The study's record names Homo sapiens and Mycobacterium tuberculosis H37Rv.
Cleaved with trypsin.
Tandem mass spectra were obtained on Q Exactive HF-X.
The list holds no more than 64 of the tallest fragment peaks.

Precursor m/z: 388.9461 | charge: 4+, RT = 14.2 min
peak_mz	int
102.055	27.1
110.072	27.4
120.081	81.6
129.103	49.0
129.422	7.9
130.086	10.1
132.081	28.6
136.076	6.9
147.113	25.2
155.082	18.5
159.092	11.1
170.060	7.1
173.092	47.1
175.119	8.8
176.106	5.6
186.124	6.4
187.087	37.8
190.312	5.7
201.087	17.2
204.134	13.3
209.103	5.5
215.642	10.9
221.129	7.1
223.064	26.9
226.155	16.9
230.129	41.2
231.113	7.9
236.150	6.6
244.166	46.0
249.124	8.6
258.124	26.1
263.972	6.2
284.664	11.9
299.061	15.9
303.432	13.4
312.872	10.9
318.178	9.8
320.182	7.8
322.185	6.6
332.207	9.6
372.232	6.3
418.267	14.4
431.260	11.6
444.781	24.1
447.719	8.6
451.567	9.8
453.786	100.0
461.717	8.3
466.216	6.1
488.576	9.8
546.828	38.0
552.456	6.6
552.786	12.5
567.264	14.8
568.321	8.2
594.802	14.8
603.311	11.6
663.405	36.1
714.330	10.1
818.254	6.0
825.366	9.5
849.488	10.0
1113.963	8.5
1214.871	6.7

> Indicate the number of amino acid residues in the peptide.
Peptide length = 14 residues.

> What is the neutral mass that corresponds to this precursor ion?
Neutral mass: 1551.755 Da; formula: (m/z − 1.00728) × 4.

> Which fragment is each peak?
102.055: immonium E; 110.072: immonium H; 120.081: immonium F; 129.103: y1-H2O; 130.086: y1-NH3; 147.113: y1; 173.092: a2; 186.124: y2-H2O; 201.087: b2; 204.134: y2; 284.664: y5(2+); 318.178: y3; 320.182: y6(2+); 322.185: internal-AHL; 431.260: y4; 451.567: y12(3+); 466.216: internal-GRHD; 552.786: y10(2+); 568.321: y5; 594.802: y11-NH3(2+); 603.311: y11(2+)

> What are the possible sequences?
AEFTGRHDAHLNGK
Chance of being right: 99%
Alternative assignments: none close